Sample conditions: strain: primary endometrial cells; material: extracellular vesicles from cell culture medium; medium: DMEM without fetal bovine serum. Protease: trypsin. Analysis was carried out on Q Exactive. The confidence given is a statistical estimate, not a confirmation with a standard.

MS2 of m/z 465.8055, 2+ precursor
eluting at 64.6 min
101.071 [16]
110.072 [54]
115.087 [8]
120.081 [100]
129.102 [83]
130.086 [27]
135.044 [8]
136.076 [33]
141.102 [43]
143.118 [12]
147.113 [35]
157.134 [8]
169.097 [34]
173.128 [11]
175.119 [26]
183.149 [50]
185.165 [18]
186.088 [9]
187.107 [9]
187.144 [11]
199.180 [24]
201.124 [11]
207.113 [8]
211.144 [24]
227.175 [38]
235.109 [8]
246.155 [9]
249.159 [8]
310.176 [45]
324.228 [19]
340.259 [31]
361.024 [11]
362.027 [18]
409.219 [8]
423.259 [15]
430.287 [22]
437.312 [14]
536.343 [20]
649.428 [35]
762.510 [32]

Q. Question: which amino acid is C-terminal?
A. Lysine, written K.

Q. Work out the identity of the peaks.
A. {"147.113": "y1", "310.176": "y2", "423.259": "y3", "536.343": "y4", "649.428": "y5", "762.510": "y6", "430.287": "y7++", "169.097": "b2", "129.102": "y1-H2O", "130.086": "y1-NH3", "141.102": "a2", "324.228": "internal PLL", "340.259": "internal LLL", "437.312": "internal PLLL", "136.076": "imm Y"}

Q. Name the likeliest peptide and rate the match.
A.
1. APLLLIYK (very high)